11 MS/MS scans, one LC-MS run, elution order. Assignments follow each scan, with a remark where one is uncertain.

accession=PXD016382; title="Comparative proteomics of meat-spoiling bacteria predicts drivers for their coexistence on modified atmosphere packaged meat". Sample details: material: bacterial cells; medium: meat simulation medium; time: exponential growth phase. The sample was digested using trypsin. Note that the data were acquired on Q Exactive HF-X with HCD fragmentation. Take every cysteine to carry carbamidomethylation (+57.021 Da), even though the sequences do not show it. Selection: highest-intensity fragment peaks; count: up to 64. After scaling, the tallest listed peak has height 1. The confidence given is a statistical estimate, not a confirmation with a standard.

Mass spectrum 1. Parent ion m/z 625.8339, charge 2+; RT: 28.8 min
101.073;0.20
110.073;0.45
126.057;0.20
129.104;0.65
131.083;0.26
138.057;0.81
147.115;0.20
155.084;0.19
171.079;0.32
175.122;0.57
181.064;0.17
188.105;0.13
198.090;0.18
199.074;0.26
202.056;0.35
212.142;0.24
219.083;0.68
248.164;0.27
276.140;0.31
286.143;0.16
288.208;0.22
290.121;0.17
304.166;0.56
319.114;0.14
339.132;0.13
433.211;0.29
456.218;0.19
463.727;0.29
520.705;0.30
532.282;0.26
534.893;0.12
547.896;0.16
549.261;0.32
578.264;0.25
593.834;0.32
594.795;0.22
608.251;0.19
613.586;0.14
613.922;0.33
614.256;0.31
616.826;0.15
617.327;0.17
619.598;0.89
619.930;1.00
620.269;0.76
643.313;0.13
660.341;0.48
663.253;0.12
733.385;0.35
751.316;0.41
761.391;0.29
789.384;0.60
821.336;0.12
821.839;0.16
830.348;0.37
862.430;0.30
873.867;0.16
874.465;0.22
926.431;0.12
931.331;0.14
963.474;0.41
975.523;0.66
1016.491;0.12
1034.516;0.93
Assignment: M[Oxidation]KTINETEIR (confidence 90%)
Error: +15.7 ppm | Neutral mass: 1249.653 Da | Order not shown by the fragments: M1-K2, N5-E8
Peak annotations: 975.523 = y8, 175.122 = y1, 963.474 = b8, 593.834 = precursor-CH4SO(2+), 276.140 = b2, 761.391 = y6, 212.142 = b2-CH4SO, 874.465 = y7, 288.208 = y2, 617.327 = precursor-NH3(2+), 616.826 = precursor-H2O(2+)
Looks chimeric with: AM[Oxidation]ATELAGEDTK [z=2] - 147.115 = y1, 219.083 = b2, 248.164 = y2, 290.121 = b3, 549.261 = y5, 733.385 = y7, 862.430 = y8, 1034.516 = y10

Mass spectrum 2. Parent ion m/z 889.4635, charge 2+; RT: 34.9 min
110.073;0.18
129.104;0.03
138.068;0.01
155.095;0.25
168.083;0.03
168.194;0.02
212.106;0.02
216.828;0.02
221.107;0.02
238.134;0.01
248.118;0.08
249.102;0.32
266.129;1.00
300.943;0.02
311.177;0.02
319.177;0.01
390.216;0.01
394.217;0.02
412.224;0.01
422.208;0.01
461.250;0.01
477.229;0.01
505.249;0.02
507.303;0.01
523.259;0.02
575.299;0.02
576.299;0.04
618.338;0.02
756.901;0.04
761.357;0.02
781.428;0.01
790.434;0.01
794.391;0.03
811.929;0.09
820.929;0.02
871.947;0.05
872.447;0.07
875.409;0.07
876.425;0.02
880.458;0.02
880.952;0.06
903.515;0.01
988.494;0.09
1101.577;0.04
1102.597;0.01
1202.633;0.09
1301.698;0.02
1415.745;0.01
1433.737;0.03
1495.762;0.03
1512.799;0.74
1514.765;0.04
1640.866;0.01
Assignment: HQPNVTIINGENAASGR (confidence 99%)
Error: +14.5 ppm | Neutral mass: 1776.912 Da | Order not shown by the fragments: G10-E11, S15-R17
Peak annotations: 266.129 = b2, 1512.799 = y15, 249.102 = b2-NH3, 110.073 = immonium H, 1202.633 = y12, 988.494 = y10, 811.929 = y16-H2O(2+), 248.118 = b2-H2O, 875.409 = y9, 880.952 = precursor-NH3(2+), 1101.577 = y11, 756.901 = y15(2+), 576.299 = b5, 1495.762 = y15-NH3, 820.929 = y16(2+), 575.299 = y6, 761.357 = y8, 212.106 = int. PN, 880.458 = precursor-H2O(2+), 311.177 = int. PNV, 1301.698 = y13, 790.434 = b7, 238.134 = a2, 319.177 = y3, 1415.745 = y14, 903.515 = b8, 390.216 = y4, 461.250 = y5, 412.224 = int. PNVT, 477.229 = b4, 1640.866 = y16

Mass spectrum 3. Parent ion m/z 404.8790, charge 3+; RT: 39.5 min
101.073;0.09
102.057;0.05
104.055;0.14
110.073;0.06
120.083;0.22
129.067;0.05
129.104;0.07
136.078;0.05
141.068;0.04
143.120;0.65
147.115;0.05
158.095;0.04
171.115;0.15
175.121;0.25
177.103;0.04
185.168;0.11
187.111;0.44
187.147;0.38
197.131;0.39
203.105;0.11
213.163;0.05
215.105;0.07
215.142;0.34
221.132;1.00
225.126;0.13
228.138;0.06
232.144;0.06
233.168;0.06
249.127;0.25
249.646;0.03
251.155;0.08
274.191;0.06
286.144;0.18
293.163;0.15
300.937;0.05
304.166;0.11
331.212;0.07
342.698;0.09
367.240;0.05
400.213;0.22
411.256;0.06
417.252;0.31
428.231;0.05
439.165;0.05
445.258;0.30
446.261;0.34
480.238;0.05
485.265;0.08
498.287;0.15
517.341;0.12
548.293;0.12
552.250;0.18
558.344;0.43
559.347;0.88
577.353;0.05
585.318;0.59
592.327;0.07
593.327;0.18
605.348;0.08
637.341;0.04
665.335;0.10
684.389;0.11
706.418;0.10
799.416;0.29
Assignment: IHDADLMLER (confidence 90%)
Error: +15.1 ppm | Neutral mass: 1211.615 Da | Order not shown by the fragments: I1-H2, D3-D5
Peak annotations: 417.252 = y3, 175.121 = y1, 552.250 = b5, 104.055 = immonium M, 548.293 = y4, 304.166 = y2, 665.335 = b6, 251.155 = b2, 110.073 = immonium H, 102.057 = immonium E, 158.095 = y1-NH3, 637.341 = a6
Looks chimeric with: ELGIDVSSHVR [z=3] - 274.191 = y2, 411.256 = y3, 498.287 = y4, 585.318 = y5, 684.389 = y6, 799.416 = y7

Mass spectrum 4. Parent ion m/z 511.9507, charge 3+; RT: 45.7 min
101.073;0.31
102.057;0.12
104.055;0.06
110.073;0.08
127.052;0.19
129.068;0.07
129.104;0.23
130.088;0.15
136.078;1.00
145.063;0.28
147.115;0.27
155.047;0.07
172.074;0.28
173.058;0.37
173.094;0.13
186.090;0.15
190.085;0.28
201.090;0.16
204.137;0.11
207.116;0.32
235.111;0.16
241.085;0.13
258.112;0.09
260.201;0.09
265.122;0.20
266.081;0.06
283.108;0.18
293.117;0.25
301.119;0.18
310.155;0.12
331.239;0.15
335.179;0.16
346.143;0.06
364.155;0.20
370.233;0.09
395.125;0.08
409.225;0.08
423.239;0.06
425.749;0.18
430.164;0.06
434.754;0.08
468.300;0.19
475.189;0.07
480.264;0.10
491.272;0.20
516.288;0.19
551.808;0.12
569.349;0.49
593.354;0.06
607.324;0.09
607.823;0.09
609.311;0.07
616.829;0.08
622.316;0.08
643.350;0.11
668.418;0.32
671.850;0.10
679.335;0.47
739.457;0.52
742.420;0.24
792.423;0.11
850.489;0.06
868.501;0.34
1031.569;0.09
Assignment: SKQEIGVIGMGVMGK (confidence 99%)
Error: +16.1 ppm | Neutral mass: 1532.830 Da | Order not shown by the fragments: S1-G6, G11-V12
Peak annotations: 679.335 = y7, 101.073 = immonium Q, 147.115 = y1, 742.420 = b7, 129.104 = y1-H2O, 491.272 = y5, 335.179 = y3, 130.088 = y1-NH3, 102.057 = immonium E, 792.423 = y8, 643.350 = b6, 204.137 = y2, 622.316 = y6, 104.055 = immonium M
Looks chimeric with: DGQEAYEAVTHALK [z=3] - 173.058 = b2, 260.201 = y2, 301.119 = b3, 331.239 = y3, 430.164 = b4, 468.300 = y4, 569.349 = y5, 668.418 = y6, 739.457 = y7, 868.501 = y8, 1031.569 = y9

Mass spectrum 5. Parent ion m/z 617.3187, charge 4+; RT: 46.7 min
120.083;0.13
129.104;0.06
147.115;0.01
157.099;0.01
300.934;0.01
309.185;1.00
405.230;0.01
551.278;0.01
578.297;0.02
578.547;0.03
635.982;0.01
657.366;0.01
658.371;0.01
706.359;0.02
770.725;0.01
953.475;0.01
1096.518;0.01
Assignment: GVPVAHPENLENLDEDAKEYVK (confidence 60%)
Neutral mass: 2465.246 Da
Peak annotations: 129.104 = a2, 578.547 = y20(4+) iso1, 578.297 = y20(4+), 157.099 = b2, 658.371 = b7, 147.115 = y1, 953.475 = y16(2+), 770.725 = y20(3+), 1096.518 = y9, 635.982 = y16(3+)

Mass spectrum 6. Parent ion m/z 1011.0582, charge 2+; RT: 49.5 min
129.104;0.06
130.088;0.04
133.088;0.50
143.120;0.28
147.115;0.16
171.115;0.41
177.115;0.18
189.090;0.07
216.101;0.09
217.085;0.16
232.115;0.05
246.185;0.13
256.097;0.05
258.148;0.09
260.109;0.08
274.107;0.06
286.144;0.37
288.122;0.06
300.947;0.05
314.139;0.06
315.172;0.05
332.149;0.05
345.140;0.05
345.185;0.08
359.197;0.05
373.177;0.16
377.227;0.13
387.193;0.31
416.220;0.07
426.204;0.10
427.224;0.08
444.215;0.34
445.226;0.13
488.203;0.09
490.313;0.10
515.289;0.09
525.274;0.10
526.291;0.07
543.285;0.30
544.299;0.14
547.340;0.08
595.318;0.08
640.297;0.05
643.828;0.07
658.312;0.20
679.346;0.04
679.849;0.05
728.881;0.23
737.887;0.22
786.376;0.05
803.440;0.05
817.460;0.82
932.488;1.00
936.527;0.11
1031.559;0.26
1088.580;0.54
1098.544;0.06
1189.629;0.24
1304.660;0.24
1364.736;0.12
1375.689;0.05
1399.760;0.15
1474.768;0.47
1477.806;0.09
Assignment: ETTLVIGASNVPHAEILEK (confidence 90%)
Error: +8.8 ppm | Neutral mass: 2020.102 Da | Order not shown by the fragments: E1-T3, G7-V11, P12-E18
Peak annotations: 147.115 = y1, 544.299 = b5, 445.226 = b4, 1364.736 = y13, 936.527 = y8, 258.148 = y2-H2O, 1477.806 = y14, 427.224 = b4-H2O, 526.291 = b5-H2O, 129.104 = y1-H2O, 314.139 = b3-H2O, 332.149 = b3, 130.088 = y1-NH3

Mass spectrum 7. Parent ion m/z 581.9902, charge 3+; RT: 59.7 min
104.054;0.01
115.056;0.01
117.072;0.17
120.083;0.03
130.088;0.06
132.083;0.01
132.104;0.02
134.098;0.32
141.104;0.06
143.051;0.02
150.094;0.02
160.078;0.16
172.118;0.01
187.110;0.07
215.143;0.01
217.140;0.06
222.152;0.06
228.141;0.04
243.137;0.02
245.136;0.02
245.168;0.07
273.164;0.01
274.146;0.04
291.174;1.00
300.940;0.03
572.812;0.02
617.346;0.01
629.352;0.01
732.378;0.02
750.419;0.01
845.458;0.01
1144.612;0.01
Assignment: MLLEIADLIDANKER (confidence 90%)
Error: +14.4 ppm | Neutral mass: 1742.949 Da | Order not shown by the fragments: M1-L2, L3-E4, A6-L8, A11-R15
Peak annotations: 217.140 = a2, 732.378 = y6, 245.136 = b2, 572.812 = y10(2+), 629.352 = y11(2+), 617.346 = y5, 750.419 = y13(2+), 104.054 = immonium M, 845.458 = y7, 1144.612 = y10

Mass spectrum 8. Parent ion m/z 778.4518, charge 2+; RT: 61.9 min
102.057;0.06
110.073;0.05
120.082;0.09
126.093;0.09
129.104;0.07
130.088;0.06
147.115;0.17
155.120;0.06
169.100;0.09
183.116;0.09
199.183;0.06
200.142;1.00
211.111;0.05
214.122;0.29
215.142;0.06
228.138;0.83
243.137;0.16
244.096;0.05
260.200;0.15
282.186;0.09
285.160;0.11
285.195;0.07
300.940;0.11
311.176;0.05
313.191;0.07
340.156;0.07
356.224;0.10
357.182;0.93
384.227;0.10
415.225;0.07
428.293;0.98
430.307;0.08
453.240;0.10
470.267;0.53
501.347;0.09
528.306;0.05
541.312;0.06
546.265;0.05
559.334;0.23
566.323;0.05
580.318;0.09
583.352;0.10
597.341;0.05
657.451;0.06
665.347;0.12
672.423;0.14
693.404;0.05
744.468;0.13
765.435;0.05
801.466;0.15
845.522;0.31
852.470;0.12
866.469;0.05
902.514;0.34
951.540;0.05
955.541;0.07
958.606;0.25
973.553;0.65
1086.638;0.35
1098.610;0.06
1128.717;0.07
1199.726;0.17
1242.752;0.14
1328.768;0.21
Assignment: NIELIATEIMPAIK (confidence 99%)
Error: +12.8 ppm | Neutral mass: 1554.889 Da | Order not shown by the fragments: N1-I2, P11-A12
Peak annotations: 200.142 = a2, 428.293 = y4, 357.182 = b3, 228.138 = b2, 973.553 = y9, 470.267 = b4, 1086.638 = y10, 902.514 = y8, 559.334 = y5, 1328.768 = y12, 1199.726 = y11, 147.115 = y1, 243.137 = int. IE, 260.200 = y2, 801.466 = y7, 672.423 = y6, 356.224 = int. IEL, 453.240 = b4-NH3, 583.352 = b5, 169.100 = int. PA, 282.186 = int. PAI, 129.104 = y1-H2O, 955.541 = y9-H2O, 415.225 = int. IATE, 340.156 = b3-NH3, 130.088 = y1-NH3, 215.142 = int. IE-CO, 102.057 = immonium E, 866.469 = b8-H2O, 211.111 = b2-NH3, 566.323 = b5-NH3

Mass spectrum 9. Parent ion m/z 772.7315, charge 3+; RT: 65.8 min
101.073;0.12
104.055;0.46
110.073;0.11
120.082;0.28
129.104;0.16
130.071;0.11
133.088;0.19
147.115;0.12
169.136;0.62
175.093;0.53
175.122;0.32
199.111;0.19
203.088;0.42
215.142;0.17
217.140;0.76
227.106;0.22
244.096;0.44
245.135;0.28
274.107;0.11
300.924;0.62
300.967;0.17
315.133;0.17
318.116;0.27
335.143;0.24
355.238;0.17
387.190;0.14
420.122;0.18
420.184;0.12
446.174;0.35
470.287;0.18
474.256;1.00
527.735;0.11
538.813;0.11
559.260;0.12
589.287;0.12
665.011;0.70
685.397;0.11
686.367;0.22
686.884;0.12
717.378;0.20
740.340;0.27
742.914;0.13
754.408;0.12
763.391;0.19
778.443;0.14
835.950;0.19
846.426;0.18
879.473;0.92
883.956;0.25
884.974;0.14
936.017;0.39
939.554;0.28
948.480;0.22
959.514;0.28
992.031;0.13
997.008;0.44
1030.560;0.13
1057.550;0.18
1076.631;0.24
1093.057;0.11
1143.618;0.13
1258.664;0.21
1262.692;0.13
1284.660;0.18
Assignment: MADQISDAILDAILEKDPMAR (confidence 90%)
Error: +9.7 ppm | Neutral mass: 2315.173 Da | Order not shown by the fragments: A12-I13, P18-A20
Peak annotations: 474.256 = y4, 879.473 = y16(2+), 175.093 = a2, 104.055 = immonium M, 244.096 = int. DQ, 203.088 = b2, 936.017 = y17(2+), 446.174 = b4, 175.122 = y1, 959.514 = y8, 318.116 = b3, 686.367 = y12(2+), 1258.664 = y11, 717.378 = y6, 835.950 = y15(2+), 1057.550 = y19(2+), 846.426 = y7, 315.133 = int. ADQ, 778.443 = y14(2+), 387.190 = int. ISDA, 1143.618 = y10, 742.914 = y13(2+), 559.260 = b5, 589.287 = y5, 101.073 = immonium Q, 274.107 = int. SDA, 1093.057 = y20(2+)

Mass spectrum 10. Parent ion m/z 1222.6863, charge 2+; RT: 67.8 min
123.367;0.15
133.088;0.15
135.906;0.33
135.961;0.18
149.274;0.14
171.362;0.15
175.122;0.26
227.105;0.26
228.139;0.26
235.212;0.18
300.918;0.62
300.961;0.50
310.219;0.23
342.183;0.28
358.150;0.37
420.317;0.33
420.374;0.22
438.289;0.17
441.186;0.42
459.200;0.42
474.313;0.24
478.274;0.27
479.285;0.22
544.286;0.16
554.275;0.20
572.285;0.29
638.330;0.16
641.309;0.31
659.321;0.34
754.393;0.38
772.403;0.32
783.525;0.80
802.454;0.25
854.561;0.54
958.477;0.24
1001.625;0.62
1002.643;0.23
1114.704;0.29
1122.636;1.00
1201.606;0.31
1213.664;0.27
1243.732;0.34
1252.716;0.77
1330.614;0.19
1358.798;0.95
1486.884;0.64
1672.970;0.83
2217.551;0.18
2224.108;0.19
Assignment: VTPEMTIWKDEIFAPVLSIVR (confidence 90%)
Error: +16.2 ppm | Neutral mass: 2443.358 Da | Order not shown by the fragments: V1-T2, P3-T6, P15-L17, S18-V20
Peak annotations: 1122.636 = y19(2+), 1358.798 = y12, 1672.970 = y14, 783.525 = y7, 1486.884 = y13, 1001.625 = y9, 854.561 = y8, 459.200 = int. TPEM, 754.393 = b7-H2O, 358.150 = int. PEM, 1243.732 = y11, 659.321 = b6, 772.403 = b7, 641.309 = b6-H2O, 1201.606 = b10, 1114.704 = y10, 572.285 = int. PEMTI, 1213.664 = precursor-H2O(2+), 175.122 = y1, 474.313 = y4, 958.477 = b8, 310.219 = int. PVL, 1330.614 = b11

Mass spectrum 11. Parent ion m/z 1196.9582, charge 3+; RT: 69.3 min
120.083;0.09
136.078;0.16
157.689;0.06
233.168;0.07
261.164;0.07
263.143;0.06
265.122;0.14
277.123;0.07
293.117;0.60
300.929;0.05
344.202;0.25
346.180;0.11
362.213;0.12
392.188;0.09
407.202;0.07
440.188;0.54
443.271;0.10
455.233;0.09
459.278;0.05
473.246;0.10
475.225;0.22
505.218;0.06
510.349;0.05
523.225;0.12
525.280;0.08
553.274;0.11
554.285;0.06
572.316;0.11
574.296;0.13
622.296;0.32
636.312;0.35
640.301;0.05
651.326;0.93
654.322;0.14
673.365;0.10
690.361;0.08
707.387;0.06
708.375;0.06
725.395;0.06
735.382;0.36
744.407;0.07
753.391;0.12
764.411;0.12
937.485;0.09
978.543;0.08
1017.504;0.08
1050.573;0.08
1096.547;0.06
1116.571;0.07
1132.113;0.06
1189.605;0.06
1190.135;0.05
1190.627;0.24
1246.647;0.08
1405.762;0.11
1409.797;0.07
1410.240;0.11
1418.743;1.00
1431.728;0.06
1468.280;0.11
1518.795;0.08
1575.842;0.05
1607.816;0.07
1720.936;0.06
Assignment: YEFLTVPTFIDVASGEVLSDSKPDTIIPFMEK (confidence 90%)
Error: +14.8 ppm | Neutral mass: 3587.853 Da | Order not shown by the fragments: Y1-E2, P7-I10, D11-L18, S19-D20, S21-K22, P23-D24, T25-I26, P28-F29, M30-K32
Peak annotations: 1418.743 = y26(2+), 651.326 = y5, 293.117 = b2, 440.188 = b3, 735.382 = b6-H2O, 636.312 = b5-H2O, 344.202 = int. FLT-H2O, 1190.627 = y10, 136.078 = immonium Y, 654.322 = b5, 265.122 = a2, 574.296 = int. PTFID, 764.411 = y6, 753.391 = b6, 362.213 = int. FLT, 1468.280 = y27(2+), 1405.762 = y12, 553.274 = b4, 346.180 = int. PTF, 673.365 = int. PTFIDV, 120.083 = immonium F, 525.280 = a4, 1518.795 = y28(2+), 978.543 = y8, 277.123 = int. EF, 407.202 = y3, 1607.816 = y14, 261.164 = int. FL, 233.168 = int. FL-CO, 1189.605 = y22(2+), 505.218 = int. PFME, 725.395 = a6